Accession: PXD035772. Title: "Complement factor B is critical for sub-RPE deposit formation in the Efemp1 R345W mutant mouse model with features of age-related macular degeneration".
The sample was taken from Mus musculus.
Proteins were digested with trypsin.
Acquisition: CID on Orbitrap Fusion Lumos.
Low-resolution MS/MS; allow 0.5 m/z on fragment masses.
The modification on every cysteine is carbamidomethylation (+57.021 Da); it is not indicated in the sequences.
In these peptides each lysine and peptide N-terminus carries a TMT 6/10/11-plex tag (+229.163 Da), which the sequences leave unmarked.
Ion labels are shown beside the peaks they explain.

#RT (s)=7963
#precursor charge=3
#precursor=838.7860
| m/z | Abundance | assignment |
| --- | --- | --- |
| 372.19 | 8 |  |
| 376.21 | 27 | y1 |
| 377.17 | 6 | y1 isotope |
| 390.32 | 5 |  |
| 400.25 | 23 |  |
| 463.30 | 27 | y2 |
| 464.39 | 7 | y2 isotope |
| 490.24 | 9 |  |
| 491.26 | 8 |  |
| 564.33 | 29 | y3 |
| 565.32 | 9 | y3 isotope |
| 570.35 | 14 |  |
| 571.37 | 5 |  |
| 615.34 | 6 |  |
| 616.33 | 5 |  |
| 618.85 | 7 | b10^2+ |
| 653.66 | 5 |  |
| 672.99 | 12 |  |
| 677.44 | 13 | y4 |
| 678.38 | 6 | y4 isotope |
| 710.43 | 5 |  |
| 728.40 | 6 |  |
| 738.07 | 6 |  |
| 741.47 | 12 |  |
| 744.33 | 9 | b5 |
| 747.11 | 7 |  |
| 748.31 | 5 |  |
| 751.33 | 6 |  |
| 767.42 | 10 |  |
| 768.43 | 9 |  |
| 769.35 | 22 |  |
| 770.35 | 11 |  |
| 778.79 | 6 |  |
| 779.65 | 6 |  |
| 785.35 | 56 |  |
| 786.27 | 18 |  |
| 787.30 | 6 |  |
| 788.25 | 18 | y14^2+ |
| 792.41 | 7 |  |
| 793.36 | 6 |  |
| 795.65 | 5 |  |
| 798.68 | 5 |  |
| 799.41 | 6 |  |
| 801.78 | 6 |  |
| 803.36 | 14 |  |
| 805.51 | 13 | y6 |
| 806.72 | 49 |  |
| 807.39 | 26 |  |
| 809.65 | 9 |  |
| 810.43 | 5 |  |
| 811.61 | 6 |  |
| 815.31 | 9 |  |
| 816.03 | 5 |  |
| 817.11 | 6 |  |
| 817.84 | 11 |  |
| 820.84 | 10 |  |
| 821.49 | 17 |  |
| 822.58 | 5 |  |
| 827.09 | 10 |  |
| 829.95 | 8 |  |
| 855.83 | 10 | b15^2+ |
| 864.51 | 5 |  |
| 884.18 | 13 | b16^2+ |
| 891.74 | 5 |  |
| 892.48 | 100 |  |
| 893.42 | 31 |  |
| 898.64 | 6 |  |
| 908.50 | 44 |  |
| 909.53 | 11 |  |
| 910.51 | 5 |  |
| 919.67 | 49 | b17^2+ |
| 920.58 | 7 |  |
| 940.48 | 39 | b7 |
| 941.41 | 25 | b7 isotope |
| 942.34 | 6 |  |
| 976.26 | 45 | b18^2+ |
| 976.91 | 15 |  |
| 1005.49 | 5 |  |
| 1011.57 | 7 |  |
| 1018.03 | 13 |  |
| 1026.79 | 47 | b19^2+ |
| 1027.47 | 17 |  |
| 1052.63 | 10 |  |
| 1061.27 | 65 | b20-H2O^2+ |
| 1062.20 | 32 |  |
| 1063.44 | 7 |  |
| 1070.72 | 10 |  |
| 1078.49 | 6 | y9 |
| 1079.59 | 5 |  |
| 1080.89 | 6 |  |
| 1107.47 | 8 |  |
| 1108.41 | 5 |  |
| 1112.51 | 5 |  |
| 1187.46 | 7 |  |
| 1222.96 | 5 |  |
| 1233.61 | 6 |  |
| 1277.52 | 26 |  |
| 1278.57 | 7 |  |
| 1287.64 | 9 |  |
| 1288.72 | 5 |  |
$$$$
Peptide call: SPSDQPVPQASISDAGALTSK - 0.99
Theoretical neutral mass: 2513.3379 Da | Matched intensity: 33% | Source protein: Molybdenum cofactor sulfurase (Mocos, Q14CH1) | Neutral mass: 2513.336 Da | Order not shown by the fragments: S1-Q5, P6-V7, P8-A10, S11-I12, S13-A15